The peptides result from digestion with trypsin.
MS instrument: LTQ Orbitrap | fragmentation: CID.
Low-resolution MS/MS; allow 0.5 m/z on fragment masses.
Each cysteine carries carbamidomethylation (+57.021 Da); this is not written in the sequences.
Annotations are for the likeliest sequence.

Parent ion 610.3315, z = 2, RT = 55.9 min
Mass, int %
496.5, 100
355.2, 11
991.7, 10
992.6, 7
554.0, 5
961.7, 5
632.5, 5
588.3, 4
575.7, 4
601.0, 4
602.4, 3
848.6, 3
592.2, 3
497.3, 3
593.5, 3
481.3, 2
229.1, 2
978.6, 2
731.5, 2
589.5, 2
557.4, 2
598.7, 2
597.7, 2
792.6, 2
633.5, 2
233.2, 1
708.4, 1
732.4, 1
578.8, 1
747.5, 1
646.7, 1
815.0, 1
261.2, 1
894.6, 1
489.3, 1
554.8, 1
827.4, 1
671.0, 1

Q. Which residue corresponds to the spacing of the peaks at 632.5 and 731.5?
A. The interval measures 99.0 and matches valine (V), residue mass 99.1.

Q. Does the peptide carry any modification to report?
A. No, there is none to report.

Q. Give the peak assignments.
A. 229.1 b2; 496.5 y9++; 554.0 y10++; 588.3 b5; 589.5 b5 iso1; 632.5 y6; 633.5 y6 iso1; 731.5 y7; 991.7 y9; 992.6 y9 iso1

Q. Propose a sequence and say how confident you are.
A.
* IDPYVGDISLK (confident, 99%)

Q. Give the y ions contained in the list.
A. y6, y7, y9 and y10.

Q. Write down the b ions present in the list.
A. b2 and b5.

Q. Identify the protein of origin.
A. Protocadherin Fat 2 (Fat2, Q5F226), residues 2118 to 2128.

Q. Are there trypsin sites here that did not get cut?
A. Missed cleavages: none.